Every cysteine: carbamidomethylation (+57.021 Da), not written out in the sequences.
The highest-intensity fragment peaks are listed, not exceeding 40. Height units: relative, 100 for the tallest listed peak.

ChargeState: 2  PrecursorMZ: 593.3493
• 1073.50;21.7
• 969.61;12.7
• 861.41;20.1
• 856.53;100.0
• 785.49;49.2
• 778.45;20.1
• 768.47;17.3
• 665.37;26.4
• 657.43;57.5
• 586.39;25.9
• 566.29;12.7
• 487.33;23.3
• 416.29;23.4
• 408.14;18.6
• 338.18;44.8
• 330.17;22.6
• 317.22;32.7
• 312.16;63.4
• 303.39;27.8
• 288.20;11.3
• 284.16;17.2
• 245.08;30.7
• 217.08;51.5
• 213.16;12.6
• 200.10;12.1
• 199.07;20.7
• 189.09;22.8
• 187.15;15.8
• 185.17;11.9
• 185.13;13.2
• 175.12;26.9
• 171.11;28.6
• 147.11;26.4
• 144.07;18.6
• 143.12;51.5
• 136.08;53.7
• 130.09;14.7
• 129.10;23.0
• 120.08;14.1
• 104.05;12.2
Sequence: DTIAQAVAVGLK
Certainty: 99%
Error: +6.4 ppm | Protein match: Trifunctional enzyme subunit alpha, mitochondrial (Mtpalpha, Q9V397)
Matched peaks:
• 1073.50;21.7 [?]
• 969.61;12.7 [y10]
• 861.41;20.1 [?]
• 856.53;100.0 [y9]
• 785.49;49.2 [y8]
• 778.45;20.1 [?]
• 768.47;17.3 [y8-NH3]
• 665.37;26.4 [?]
• 657.43;57.5 [y7]
• 586.39;25.9 [y6]
• 566.29;12.7 [?]
• 487.33;23.3 [y5]
• 416.29;23.4 [y4]
• 408.14;18.6 [?]
• 338.18;44.8 [?]
• 330.17;22.6 [b3]
• 317.22;32.7 [y3]
• 312.16;63.4 [b3-H2O]
• 303.39;27.8 [?]
• 288.20;11.3 [?]
• 284.16;17.2 [?]
• 245.08;30.7 [?]
• 217.08;51.5 [b2]
• 213.16;12.6 [?]
• 200.10;12.1 [internal AQ]
• 199.07;20.7 [b2-H2O]
• 189.09;22.8 [a2]
• 187.15;15.8 [?]
• 185.17;11.9 [?]
• 185.13;13.2 [internal IA]
• 175.12;26.9 [?]
• 171.11;28.6 [internal AV]
• 147.11;26.4 [y1]
• 144.07;18.6 [?]
• 143.12;51.5 [internal AV-CO]
• 136.08;53.7 [?]
• 130.09;14.7 [y1-NH3]
• 129.10;23.0 [y1-H2O]
• 120.08;14.1 [?]
• 104.05;12.2 [?]

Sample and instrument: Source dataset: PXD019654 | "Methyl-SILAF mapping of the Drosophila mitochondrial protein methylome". Taxon: Drosophila melanogaster. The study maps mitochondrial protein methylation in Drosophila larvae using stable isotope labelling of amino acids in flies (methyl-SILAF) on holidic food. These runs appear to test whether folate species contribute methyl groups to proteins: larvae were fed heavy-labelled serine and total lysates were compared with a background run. Peptides were produced with trypsin as the protease. For these spectra the fragmentation method was HCD.